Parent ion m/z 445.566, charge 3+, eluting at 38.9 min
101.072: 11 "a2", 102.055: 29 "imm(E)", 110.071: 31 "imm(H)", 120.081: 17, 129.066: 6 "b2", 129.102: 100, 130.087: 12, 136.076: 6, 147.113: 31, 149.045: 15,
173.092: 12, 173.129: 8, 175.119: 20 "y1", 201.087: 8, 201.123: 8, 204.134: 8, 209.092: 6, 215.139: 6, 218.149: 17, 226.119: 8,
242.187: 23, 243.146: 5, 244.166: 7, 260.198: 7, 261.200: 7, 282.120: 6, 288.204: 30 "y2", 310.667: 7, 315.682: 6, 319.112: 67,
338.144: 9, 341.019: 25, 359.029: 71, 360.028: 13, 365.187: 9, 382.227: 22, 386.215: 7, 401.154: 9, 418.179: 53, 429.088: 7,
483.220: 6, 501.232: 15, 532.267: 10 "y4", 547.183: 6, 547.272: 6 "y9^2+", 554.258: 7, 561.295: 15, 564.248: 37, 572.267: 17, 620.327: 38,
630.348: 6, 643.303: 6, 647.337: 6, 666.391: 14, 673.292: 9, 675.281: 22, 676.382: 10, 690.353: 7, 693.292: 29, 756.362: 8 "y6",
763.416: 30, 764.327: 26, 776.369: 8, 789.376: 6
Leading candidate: GALHTVSHEDIR 0.90
Modifications: none
Chemical formula: C56H91N19O19
Monoisotopic mass: 1333.6739 Da
Explained intensity: 14%
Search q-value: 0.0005
Source protein: Liprin-alpha-1 (PPFIA1, Q13136)
Protein's organism: Homo sapiens
Observed mass: 1333.676 Da
Residues whose order the peaks leave open: G1-A2, H4-V6, S7-H8, E9-D10

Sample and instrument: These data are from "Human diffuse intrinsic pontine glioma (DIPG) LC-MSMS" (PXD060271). The sample is from Homo sapiens. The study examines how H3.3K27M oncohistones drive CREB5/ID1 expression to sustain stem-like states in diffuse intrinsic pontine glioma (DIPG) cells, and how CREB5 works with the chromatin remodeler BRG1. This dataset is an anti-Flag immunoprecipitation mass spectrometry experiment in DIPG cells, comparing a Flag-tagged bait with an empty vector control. Digestion of the proteins employed trypsin. Which instrument and fragmentation? Q Exactive HF and HCD.